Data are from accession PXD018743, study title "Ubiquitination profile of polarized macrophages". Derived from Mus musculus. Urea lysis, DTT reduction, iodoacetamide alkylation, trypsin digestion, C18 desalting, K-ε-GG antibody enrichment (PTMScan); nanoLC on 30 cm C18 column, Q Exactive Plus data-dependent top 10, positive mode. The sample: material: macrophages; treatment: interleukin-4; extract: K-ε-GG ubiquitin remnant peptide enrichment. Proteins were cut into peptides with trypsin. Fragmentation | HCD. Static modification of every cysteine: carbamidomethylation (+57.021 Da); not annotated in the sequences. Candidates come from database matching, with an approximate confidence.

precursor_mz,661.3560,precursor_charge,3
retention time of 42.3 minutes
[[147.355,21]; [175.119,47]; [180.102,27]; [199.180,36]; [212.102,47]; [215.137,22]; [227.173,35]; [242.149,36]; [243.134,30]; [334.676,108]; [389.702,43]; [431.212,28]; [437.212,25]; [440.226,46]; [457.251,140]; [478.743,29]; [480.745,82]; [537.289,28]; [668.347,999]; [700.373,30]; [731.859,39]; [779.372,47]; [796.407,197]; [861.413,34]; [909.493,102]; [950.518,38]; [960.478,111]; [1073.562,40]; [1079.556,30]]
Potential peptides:
* IM[Oxidation]K[GG]QTEVLLQPNPNAR	90%
Mods: oxidation on M2 and a diglycine remnant of ubiquitin on K3
Explained intensity: 89%
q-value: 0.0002
Species: Mus musculus
Observed mass: 1981.046 Da
Order not fixed by the main ion series: I1-E6, P11-N12, P13-A15
Peaks accounted for:
  175.12 y1
  457.25 y4
  668.35 y6
  334.68 y6++
  796.41 y7
  909.49 y8
  861.41 b6
  431.21 b6++
  960.48 b7
  480.75 b7++
  1073.56 b8
  537.29 b8++
  440.23 y4-NH3
  779.37 y7-NH3
  243.13 b3-H2O++
  199.18 internal LL-CO
  212.10 internal PN
  227.17 internal LL
  242.15 internal LQ
  437.21 internal QPNP